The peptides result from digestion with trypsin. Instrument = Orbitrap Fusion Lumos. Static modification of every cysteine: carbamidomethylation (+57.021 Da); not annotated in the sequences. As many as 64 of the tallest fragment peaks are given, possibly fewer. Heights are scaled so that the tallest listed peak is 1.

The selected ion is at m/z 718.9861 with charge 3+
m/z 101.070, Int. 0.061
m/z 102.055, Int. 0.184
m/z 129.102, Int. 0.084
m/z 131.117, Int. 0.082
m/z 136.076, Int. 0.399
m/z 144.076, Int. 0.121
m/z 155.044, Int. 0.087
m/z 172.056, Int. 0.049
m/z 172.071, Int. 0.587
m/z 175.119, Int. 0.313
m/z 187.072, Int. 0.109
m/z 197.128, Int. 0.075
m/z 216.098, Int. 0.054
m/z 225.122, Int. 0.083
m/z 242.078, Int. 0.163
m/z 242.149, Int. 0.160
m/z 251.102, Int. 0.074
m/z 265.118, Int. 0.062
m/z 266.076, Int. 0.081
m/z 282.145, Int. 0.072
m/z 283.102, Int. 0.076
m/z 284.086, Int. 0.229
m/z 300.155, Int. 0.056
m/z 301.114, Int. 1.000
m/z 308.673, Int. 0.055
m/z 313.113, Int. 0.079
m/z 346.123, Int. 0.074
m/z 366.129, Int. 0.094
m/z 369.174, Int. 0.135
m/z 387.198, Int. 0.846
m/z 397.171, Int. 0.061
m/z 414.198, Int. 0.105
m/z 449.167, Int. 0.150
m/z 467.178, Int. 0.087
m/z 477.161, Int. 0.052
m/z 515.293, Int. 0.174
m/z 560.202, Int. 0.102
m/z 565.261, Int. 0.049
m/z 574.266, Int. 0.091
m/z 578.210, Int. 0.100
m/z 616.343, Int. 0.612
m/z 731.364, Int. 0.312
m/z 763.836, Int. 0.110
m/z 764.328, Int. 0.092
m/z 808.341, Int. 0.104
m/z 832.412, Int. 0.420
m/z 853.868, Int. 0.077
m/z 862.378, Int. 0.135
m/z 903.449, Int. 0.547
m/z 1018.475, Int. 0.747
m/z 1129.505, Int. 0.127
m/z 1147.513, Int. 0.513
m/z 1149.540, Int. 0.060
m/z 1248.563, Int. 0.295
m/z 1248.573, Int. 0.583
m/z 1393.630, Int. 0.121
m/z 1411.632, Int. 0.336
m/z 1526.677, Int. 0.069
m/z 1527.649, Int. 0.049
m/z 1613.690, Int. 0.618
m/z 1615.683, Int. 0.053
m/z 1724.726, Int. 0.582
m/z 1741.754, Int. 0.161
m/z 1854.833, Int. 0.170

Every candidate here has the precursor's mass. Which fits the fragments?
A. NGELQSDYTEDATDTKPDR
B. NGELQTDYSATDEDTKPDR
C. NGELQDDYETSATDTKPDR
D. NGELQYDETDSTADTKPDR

It is A, NGELQSDYTEDATDTKPDR. For the b and y ions, the match counts are 21 for A, 14 for B, 14 for C and 13 for D.

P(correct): 99%
Marked peaks: 175.119 (y1), 387.198 (y3), 515.293 (y4), 616.343 (y5), 308.673 (y5²⁺), 731.364 (y6), 832.412 (y7), 903.449 (y8), 1018.475 (y9), 1147.513 (y10), 574.266 (y10²⁺), 1248.573 (y11), 1411.632 (y12), 1526.677 (y13), 763.836 (y13²⁺), 1613.690 (y14), 1741.754 (y15), 1854.833 (y16), 172.071 (b2), 301.114 (b3), 414.198 (b4), 300.155 (y5-NH3²⁺), 1129.505 (y10-H2O), 565.261 (y10-H2O²⁺), 1393.630 (y12-H2O), 1724.726 (y15-NH3), 862.378 (y15-H2O²⁺), 155.044 (b2-NH3), 283.102 (b3-H2O), 284.086 (b3-NH3), 397.171 (b4-NH3), 144.076 (a2), 187.072 (internal GE), 216.098 (internal QS), 242.149 (internal LQ), 265.118 (internal YT), 346.123 (internal TED), 366.129 (internal SDY), 467.178 (internal SDYT), 101.070 (immonium Q), 102.055 (immonium E), 136.076 (immonium Y)